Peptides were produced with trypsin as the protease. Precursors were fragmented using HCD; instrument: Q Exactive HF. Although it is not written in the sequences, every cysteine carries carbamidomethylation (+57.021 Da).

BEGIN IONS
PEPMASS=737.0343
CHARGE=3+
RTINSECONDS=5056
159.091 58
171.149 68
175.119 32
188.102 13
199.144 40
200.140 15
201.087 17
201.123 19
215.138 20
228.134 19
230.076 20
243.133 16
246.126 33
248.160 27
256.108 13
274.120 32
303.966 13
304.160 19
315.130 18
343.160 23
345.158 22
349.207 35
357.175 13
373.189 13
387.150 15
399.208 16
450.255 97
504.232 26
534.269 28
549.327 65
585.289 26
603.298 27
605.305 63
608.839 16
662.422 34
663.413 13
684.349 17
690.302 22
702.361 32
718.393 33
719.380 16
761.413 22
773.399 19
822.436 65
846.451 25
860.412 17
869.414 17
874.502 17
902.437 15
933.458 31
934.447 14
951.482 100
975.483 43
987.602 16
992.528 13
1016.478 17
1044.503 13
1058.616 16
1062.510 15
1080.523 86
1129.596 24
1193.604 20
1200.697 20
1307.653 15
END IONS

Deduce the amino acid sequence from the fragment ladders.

The precursor appears at m/z 737.0343 with charge 3+; its neutral mass is 2208.081 Da.

y ions, from the C-terminus, starting at water plus a proton (19.018):
y2 248.160: +229.142 = a gap that may be K + T (this step gives no order)
y3 349.207: +101.047 = T
y4 450.255: +101.048 = T
y5 549.327: +99.072 = V
y7 822.436: +273.109 = a gap that may be C(+57.02) + L/I, or S + W (this step gives no order)
y8 951.482: +129.046 = E
y9 1080.523: +129.041 = E
y10 1193.604: +113.081 = L/I
y11 1307.653: +114.049 = N
Difference between MH+ and the last y ion: 901.44 = an unread stretch

In the b series, reading runs from the N-terminus and begins at a proton (1.007):
b2 199.144: +198.137 = maybe V + V
b? 603.298: +404.154 = an unread stretch
b? 702.361: +99.063 = V
b? 773.399: +71.038 = A
b? 902.437: +129.038 = E
b? 1016.478: +114.041 = N

That gives <gap 198.137><gap 404.154>VAENLEE<gap 273.109>VTT<gap 229.142>; these steps do not settle the rest. L = Leu or Ile.

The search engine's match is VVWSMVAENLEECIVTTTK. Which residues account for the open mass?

Gap 198.137 -> VV (198.137)
Gap 404.154 -> WSM (404.152)
Gap 273.109 -> C[Carbamidomethyl]I (273.115)
Gap 229.142 -> TK (229.143)
Whole peptide: calculated 2208.081 Da, measured 2208.081.

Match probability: 99%
Fragment ions: y2 +TK at 248.16; y3 +T at 349.21; y4 +T at 450.26; y5 +V at 549.33; y7 +CI at 822.44; y8 +E at 951.48; y9 +E at 1080.52; y10 +L at 1193.60; y11 +N at 1307.65; y15++ at 869.41; b2 +VV at 199.14; b5 +WSM at 603.30; b6 +V at 702.36; b7 +A at 773.40; b8 +E at 902.44; b9 +N at 1016.48; y8-H2O at 933.46; y8-NH3 at 934.45; y9-H2O at 1062.51; y15-H2O++ at 860.41; b5-H2O at 585.29; b6-H2O at 684.35; a2 at 171.15; int NL-CO at 200.14; int AE at 201.09; int VT at 201.12; int LE-CO at 215.14; int NL at 228.13; int LE at 243.13; int WS-H2O at 256.11; int WS at 274.12; int AEN at 315.13; int ENL at 357.18; int VWS at 373.19; Imm-W at 159.09